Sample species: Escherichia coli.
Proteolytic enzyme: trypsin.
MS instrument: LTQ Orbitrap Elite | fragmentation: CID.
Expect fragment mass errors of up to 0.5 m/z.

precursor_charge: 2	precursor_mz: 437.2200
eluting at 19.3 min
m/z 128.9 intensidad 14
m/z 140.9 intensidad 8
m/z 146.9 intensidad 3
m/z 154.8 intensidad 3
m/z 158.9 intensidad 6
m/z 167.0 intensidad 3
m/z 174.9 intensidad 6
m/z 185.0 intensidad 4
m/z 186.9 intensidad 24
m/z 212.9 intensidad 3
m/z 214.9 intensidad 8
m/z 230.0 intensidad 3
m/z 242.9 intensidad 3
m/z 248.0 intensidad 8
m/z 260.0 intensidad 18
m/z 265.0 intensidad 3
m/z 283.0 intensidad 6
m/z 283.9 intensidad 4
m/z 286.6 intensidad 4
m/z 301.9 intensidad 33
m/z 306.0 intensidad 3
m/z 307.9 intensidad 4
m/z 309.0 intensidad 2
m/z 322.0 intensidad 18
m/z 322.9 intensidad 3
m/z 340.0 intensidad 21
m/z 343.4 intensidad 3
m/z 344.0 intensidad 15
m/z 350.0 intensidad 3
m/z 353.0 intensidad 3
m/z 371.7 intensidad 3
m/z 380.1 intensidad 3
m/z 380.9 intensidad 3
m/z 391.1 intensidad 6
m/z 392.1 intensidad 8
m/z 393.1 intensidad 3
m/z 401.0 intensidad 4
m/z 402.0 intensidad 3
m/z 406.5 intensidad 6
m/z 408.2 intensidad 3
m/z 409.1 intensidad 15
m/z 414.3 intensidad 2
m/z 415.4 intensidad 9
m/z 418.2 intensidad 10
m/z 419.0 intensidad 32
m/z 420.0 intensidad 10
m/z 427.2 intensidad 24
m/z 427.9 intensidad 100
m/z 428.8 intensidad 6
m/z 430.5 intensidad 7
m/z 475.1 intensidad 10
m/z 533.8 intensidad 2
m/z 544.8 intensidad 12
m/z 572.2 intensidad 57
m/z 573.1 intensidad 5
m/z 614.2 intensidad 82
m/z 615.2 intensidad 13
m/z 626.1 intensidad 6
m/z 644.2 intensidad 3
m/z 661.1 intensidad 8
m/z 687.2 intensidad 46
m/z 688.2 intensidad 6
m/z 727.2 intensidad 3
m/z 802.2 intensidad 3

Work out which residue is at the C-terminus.
It is lysine (K).

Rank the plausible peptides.
ADDPGGLTK
Estimated probability: 0.99

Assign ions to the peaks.
128.9 [y1-H2O] | 146.9 [y1] | 158.9 [a2] | 186.9 [b2] | 230.0 [y2-H2O] | 248.0 [y2] | 301.9 [b3] | 344.0 [y3-NH3 or y7^2] | 380.9 [b4-H2O] | 401.0 [y4-NH3] | 418.2 [y4] | 427.9 [precursor-H2O^2] | 475.1 [y5] | 572.2 [y6] | 573.1 [y6 iso1] | 626.1 [b7] | 687.2 [y7] | 688.2 [y7 iso1] | 727.2 [b8] | 802.2 [y8]

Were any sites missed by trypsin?
It has none.

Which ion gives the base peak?
Peak m/z 427.9 -> precursor-H2O^2: the whole peptide after loss of water.

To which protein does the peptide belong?
Pyrroloquinoline quinone transporter (pqqU, P76115), residues 246 to 254.